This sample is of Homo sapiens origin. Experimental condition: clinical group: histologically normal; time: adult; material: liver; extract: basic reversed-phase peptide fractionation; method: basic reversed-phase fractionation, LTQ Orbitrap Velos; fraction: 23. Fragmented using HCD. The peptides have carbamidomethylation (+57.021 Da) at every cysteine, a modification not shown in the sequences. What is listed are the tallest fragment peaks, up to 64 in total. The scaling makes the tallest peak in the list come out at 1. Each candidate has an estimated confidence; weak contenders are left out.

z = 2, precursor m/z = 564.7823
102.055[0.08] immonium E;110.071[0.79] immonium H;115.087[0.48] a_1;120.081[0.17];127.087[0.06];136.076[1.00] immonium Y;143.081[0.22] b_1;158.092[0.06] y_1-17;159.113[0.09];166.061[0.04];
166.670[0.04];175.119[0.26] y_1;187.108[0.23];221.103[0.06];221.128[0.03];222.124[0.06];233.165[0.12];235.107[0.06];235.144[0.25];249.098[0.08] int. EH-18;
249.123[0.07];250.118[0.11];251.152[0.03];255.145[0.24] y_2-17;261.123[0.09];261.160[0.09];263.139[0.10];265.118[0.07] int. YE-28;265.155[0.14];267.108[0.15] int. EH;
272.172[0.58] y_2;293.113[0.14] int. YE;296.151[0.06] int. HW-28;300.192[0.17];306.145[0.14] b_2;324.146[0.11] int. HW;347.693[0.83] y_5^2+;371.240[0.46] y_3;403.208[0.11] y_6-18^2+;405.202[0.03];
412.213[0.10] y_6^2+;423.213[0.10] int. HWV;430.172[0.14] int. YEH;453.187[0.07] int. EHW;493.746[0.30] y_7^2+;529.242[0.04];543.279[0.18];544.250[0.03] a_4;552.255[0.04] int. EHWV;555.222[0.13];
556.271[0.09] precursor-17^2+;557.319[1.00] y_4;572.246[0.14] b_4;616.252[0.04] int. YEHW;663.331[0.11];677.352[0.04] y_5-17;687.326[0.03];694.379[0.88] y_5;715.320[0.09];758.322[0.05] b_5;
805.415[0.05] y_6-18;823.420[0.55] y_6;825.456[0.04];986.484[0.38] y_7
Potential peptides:
1. (+43.01)-VYEHWVPR	0.99
Mods: carbamylation on the N-terminus | Elemental formula: C53H73N15O13 | Calculated mass: 1127.5512 Da | Precursor mass error: -1.0 ppm | Share of listed intensity explained: 79% | Bond coverage: 7 of 7 | Taxon: Homo sapiens | Order taken from the database: none